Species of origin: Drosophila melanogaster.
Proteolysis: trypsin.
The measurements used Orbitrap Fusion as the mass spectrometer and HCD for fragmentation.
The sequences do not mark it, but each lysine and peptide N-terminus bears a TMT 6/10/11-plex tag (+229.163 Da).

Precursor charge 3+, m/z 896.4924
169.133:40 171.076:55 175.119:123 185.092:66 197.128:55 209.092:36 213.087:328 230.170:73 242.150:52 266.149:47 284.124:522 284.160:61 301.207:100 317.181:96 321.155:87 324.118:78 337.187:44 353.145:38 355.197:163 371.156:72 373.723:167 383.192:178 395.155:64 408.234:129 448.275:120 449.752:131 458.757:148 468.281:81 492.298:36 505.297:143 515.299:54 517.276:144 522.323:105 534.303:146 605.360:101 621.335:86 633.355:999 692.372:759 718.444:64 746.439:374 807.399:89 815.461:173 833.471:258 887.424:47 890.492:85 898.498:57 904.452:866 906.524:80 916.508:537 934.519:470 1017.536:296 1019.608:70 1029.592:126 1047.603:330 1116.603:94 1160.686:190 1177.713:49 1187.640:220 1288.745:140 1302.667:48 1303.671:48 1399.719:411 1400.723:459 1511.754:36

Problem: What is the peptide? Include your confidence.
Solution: AFGQLSTLLQPDAVLPDASPVYR (0.99)

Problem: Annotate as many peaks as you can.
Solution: 175.119 is y1; 534.303 is y4; 621.335 is y5; 692.372 is y6; 807.399 is y7; 904.452 is y8; 1017.536 is y9; 1116.603 is y10; 1187.640 is y11; 1302.667 is y12; 1399.719 is y13; 301.207 is b1; 448.275 is b2; 505.297 is b3; 633.355 is b4; 746.439 is b5; 833.471 is b6; 934.519 is b7; 1047.603 is b8; 1160.686 is b9; 1288.745 is b10; 321.155 is y2-NH3; 517.276 is y4-NH3; 887.424 is y8-NH3; 815.461 is b6-H2O; 916.508 is b7-H2O; 1029.592 is b8-H2O; 605.360 is a4; 718.444 is a5; 906.524 is a7; 1019.608 is a8; 890.492 is p-H2O³⁺; 169.133 is internal-PV-CO; 185.092 is internal-SP; 197.128 is internal-PV; 213.087 is internal-PD; 242.150 is internal-QL; 266.149 is internal-SPV-H2O; 284.124 is internal-PDA; 284.160 is internal-SPV; 355.197 is internal-ASPV; 371.156 is internal-PDAS; 383.192 is internal-PDAV; 230.170 is intact tag; 1303.671 is y12 13C; 1400.723 is y13 13C

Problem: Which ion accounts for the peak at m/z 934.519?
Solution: At m/z 934.519 the ion is b7, which denotes the first 7 residues (AFGQLST), charge 1+.

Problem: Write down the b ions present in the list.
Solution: b1, b2, b3, b4, b5, b6, b7, b8, b9 and b10.

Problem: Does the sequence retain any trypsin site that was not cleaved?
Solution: No missed sites.

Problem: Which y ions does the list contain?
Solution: y1, y4, y5, y6, y7, y8, y9, y10, y11, y12 and y13.